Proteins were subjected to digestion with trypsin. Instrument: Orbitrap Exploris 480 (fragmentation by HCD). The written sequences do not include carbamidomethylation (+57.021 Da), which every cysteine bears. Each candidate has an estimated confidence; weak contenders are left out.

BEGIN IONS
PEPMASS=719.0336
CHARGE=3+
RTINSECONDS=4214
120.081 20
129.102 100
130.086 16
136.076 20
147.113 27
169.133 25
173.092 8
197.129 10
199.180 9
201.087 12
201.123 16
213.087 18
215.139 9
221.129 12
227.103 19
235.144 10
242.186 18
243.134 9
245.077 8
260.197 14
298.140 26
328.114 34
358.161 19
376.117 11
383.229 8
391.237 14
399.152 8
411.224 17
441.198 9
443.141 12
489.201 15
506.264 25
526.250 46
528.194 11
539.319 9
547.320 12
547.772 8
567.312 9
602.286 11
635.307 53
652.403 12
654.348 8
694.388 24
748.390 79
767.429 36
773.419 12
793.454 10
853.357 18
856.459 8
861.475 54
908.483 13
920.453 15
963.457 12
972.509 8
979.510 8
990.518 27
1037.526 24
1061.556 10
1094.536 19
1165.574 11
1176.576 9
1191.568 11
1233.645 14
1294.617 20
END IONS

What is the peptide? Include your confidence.
IKPEAIDPDDAELLEDMIK
Estimated confidence: almost certain, 99%

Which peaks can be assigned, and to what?
147.113 y1+; 260.197 y2+; 391.237 y3+; 506.264 y4+; 635.307 y5+; 748.390 y6+; 861.475 y7+; 990.518 y8+; 1061.556 y9+; 1176.576 y10+; 242.186 b2+; 539.319 b5+; 652.403 b6+; 767.429 b7+; 979.510 b9+; 1094.536 b10+; 547.772 b10++; 1165.574 b11+; 1294.617 b12+; 129.102 y1-H2O+; 130.086 y1-NH3+; 972.509 y8-H2O+; 298.140 internal PEA; 328.114 internal DPD; 358.161 internal LED; 376.117 internal EDM; 399.152 internal PDDA; 411.224 internal PEAI; 441.198 internal IDPD; 443.141 internal DPDD; 489.201 internal LEDM; 526.250 internal PEAID; 528.194 internal PDDAE

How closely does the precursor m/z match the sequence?
The calculated value is m/z 719.0328, and the resulting error is +1.1 ppm.

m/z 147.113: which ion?
The m/z 147.113 peak is y1+, meaning the last residue (K), charge 1+.